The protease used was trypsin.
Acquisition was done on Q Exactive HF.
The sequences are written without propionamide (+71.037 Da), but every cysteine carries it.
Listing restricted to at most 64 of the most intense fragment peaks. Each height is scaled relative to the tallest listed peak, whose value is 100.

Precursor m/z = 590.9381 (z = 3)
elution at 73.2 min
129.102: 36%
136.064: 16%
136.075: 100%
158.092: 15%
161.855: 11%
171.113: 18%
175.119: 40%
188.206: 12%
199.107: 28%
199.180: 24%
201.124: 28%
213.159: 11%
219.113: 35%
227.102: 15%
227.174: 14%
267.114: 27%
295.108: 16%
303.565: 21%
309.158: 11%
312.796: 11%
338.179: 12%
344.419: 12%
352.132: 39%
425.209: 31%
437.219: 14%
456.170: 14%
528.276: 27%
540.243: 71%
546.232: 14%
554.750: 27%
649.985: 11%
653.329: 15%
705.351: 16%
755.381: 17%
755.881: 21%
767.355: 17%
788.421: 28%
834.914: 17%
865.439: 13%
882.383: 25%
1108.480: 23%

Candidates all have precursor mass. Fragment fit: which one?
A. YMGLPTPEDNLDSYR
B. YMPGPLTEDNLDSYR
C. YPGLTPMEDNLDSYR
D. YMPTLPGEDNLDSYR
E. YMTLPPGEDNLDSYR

Answer: A (YMGLPTPEDNLDSYR). Series b and y, matched ions: 11 for A, 9 for B, 7 for C, 8 for D and 8 for E.

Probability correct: 99%
Marked peaks:
y1	175.119
y2	338.179
y3	425.209
y4	540.243
y5	653.329
y6	767.355
y7	882.383
y9	1108.480
y9++	554.750
b2	295.108
b3	352.132
y1-NH3	158.092
y9-NH3++	546.232
a2	267.114
int. GL	171.113
int. PT	199.107
int. PE	227.102
int. PEDN	456.170
immonium Y	136.075